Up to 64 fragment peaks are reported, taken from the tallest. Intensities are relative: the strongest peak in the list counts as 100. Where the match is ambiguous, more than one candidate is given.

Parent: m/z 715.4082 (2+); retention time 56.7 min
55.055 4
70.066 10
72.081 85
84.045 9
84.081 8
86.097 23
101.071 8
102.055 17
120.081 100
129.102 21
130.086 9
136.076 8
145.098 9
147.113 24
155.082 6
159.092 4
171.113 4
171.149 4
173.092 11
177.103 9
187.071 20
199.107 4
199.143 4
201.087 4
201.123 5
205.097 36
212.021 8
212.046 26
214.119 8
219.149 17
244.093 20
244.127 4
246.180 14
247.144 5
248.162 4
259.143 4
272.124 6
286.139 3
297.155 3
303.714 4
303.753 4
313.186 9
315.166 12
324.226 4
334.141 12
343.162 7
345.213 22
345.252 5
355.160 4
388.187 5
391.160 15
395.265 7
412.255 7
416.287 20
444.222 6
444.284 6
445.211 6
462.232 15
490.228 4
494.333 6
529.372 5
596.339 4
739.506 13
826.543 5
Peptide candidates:
1. FGEGVNSPLIAVVK	very high, 99%
Modified residues: none | Bonds covered: 11 of 13 | Protein match: MMPL family protein (FTRO_0061000, A0A3F3HG23) | Protein positions: 406-419 | Species: Fructobacillus tropaeoli
Interpreted peaks: 70.066 [immonium P] | 72.081 [immonium V] | 84.045 [immonium E-H2O] | 84.081 [immonium K-NH3] | 86.097 [immonium L/I] | 102.055 [immonium E] | 120.081 [immonium F] | 129.102 [y1-H2O] | 130.086 [y1-NH3] | 147.113 [y1] | 171.113 [internal AV] | 171.149 [internal VV-CO] | 177.103 [a2] | 187.071 [internal GE] | 199.143 [internal VV] | 205.097 [b2] | 214.119 [internal VN] | 244.093 [internal GEG] | 246.180 [y2] | 286.139 [internal EGV] | 324.226 [internal PLI] | 334.141 [b3] | 343.162 [internal GEGV] | 345.252 [y3] | 391.160 [b4] | 395.265 [internal PLIA] | 416.287 [y4] | 462.232 [a5] | 490.228 [b5] | 494.333 [internal PLIAV] | 529.372 [y5] | 739.506 [y7] | 826.543 [y8]

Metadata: Sampled organism(s): Fructobacillus tropaeoli. Experimental condition: strain: CRL 2034; material: cell-free extract; medium: MRSf; time: 24 h growth; extract: size-exclusion chromatography selenium peak fraction, trypsin digest. Protein cleavage by trypsin. The fragmentation method was HCD, and the measurements were made on Q Exactive HF.